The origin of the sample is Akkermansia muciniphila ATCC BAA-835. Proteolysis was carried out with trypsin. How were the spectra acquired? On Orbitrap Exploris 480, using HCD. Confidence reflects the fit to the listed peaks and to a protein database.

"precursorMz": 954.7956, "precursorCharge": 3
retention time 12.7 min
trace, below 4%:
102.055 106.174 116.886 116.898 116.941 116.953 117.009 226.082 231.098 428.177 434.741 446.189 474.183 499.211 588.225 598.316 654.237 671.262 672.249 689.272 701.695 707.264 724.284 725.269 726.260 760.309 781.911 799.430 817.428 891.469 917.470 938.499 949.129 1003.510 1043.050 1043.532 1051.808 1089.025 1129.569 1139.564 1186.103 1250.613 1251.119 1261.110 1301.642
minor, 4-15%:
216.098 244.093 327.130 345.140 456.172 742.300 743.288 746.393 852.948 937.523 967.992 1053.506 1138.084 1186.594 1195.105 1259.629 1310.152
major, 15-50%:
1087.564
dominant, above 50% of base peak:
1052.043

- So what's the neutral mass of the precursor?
  Computed: 2861.365 Da. Method: (m/z − 1.00728) × 3.

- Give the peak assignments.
  434.74 y9^2 | 598.32 y12^2 | 746.39 y15^2 | 781.91 y16^2 | 817.43 y17^2 | 852.95 y18^2 | 917.47 y19^2 | 967.99 y20^2 | 1003.51 y21^2 | 1052.04 y22^2 | 1087.56 y23^2 | 1138.08 y24^2 | 1195.11 y25^2 | 1259.63 y26^2 | 1310.15 y27^2 | 244.09 b2 | 345.14 b3 | 474.18 b4 | 588.23 b5 | 689.27 b6 | 760.31 b7 | 1043.53 y22-NH3^2 | 1129.57 y24-NH3^2 | 1186.10 y25-H2O^2 | 1186.59 y25-NH3^2 | 1250.61 y26-H2O^2 | 1251.12 y26-NH3^2 | 1301.64 y27-NH3^2 | 226.08 b2-H2O | 327.13 b3-H2O | 456.17 b4-H2O | 671.26 b6-H2O | 672.25 b6-NH3 | 742.30 b7-H2O | 743.29 b7-NH3 | 216.10 a2 | 446.19 a4 | 949.13 parent-NH3^3 | 231.10 ET internal | 102.06 immonium E

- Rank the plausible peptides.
  NETENTAPATEAAAPAQAQQPATGGRGPR, confident